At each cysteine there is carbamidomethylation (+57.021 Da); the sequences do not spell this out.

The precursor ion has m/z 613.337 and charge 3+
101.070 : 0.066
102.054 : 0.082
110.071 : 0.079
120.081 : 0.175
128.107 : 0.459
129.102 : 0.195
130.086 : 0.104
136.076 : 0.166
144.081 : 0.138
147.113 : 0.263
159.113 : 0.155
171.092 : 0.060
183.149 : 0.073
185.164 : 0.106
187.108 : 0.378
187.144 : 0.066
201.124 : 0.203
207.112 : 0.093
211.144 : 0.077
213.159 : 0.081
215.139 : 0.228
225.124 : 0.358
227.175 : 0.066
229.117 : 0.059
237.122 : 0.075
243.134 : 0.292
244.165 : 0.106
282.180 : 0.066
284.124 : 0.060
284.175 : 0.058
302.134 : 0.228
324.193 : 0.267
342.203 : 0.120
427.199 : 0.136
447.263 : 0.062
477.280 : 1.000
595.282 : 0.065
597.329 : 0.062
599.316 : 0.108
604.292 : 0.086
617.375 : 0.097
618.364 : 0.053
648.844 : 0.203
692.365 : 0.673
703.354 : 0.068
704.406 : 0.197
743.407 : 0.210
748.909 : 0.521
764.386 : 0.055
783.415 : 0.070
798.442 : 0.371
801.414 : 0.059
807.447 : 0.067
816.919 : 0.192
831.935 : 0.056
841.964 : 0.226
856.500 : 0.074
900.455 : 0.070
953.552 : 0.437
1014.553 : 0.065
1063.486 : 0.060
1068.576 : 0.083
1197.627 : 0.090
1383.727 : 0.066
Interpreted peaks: 101.070 -> imm Q | 102.054 -> imm E | 128.107 -> a1 | 129.102 -> y1-H2O | 130.086 -> y1-NH3 | 147.113 -> y1 | 159.113 -> internal SV-CO | 185.164 -> internal VI-CO | 187.108 -> internal SV | 201.124 -> internal IS | 213.159 -> internal VI | 215.139 -> a2 | 225.124 -> b2-H2O | 229.117 -> internal VE | 243.134 -> b2 | 324.193 -> b3-H2O | 342.203 -> b3 | 477.280 -> y9++ | 599.316 -> y11++ | 648.844 -> y12++ | 692.365 -> y13++ | 748.909 -> y14++ | 798.442 -> y15++ | 841.964 -> y16++ | 856.500 -> y8 | 953.552 -> y9 | 1068.576 -> y10 | 1197.627 -> y11 | 1383.727 -> y13
First choice: (ac)-LSVISVEDPPQRTAGVK
Assignment confidence: 99%
Alternatives: none
Modified residues: acetylation on the N-terminus
Formula: C80H136N22O27
Calculated mass: 1836.9945 Da
Cleavages seen: 10 of 16
Protein: Electron transfer flavoprotein subunit beta (ETFB, P38117)
Taxon: Homo sapiens
Precursor neutral mass: 1836.989 Da

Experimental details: The sample originates from Homo sapiens. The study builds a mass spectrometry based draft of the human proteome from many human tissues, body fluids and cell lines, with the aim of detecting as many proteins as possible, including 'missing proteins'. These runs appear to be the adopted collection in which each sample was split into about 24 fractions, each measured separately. The digestion used trypsin. Spectra were acquired by HCD fragmentation.